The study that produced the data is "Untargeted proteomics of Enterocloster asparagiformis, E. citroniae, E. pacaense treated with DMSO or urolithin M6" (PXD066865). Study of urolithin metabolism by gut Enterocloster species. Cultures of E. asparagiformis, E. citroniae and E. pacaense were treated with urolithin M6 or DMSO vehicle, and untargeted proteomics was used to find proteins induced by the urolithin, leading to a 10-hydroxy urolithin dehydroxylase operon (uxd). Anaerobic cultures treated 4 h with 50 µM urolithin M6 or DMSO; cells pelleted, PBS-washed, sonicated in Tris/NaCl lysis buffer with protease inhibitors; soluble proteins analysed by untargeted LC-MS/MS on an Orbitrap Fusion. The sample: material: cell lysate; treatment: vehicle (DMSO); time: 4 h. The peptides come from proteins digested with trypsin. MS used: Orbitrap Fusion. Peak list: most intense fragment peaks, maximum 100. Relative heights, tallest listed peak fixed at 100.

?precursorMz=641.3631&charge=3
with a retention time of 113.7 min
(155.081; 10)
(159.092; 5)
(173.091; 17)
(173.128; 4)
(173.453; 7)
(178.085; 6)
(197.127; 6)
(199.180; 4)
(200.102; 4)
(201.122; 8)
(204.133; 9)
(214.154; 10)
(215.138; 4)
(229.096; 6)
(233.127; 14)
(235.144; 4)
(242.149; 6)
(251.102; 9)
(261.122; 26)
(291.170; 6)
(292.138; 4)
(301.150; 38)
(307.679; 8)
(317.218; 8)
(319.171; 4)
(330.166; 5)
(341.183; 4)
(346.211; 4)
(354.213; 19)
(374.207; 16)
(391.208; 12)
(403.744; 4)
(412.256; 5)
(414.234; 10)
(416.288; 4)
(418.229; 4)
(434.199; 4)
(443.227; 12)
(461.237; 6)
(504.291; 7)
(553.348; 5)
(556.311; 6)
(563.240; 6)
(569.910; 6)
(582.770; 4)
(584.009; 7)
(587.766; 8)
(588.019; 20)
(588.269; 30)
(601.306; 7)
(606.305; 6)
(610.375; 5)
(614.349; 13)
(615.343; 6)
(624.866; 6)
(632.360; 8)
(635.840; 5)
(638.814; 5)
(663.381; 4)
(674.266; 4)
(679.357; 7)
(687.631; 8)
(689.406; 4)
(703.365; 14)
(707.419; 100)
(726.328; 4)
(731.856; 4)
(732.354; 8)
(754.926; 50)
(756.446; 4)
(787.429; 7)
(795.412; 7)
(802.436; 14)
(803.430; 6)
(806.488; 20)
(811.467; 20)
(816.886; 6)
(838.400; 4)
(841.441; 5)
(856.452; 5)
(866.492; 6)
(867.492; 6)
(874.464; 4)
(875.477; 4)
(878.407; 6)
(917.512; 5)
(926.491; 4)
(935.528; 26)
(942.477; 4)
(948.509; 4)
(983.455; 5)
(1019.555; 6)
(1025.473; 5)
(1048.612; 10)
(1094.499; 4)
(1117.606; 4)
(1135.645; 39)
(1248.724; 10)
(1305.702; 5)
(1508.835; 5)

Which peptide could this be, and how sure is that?
TAQLPYISLEVPGHVIGK
P(correct): 0.99
Other contenders: none

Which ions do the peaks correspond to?
* 204.133 = y2
* 317.218 = y3
* 416.288 = y4
* 553.348 = y5
* 707.419 = y7
* 354.213 = y7²⁺
* 806.488 = y8
* 403.744 = y8²⁺
* 935.528 = y9
* 1048.612 = y10
* 1135.645 = y11
* 1248.724 = y12
* 624.866 = y12²⁺
* 1508.835 = y14
* 754.926 = y14²⁺
* 811.467 = y15²⁺
* 173.091 = b2
* 301.150 = b3
* 414.234 = b4
* 787.429 = b7
* 874.464 = b8
* 803.430 = b15²⁺
* 917.512 = y9-H2O
* 866.492 = y16-H2O²⁺
* 155.081 = b2-H2O
* 856.452 = b8-H2O
* 173.128 = internal IS-CO
* 197.127 = internal VP
* 200.102 = internal AQ
* 201.122 = internal IS
* 214.154 = internal QL-CO
* 233.127 = internal PY-CO
* 242.149 = internal QL
* 261.122 = internal PY
* 292.138 = internal PGH
* 330.166 = internal SLE
* 374.207 = internal LPY
* 391.208 = internal VPGH
* 461.237 = internal PYIS
* 504.291 = internal PGHVI
* 703.365 = internal PYISLE

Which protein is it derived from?
Type III pantothenate kinase (coaX, A0A3E2VF27, Enterocloster citroniae), residues 165 to 182; number of other genes with the same peptide: 1.

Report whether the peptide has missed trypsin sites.
Missed cleavages: none.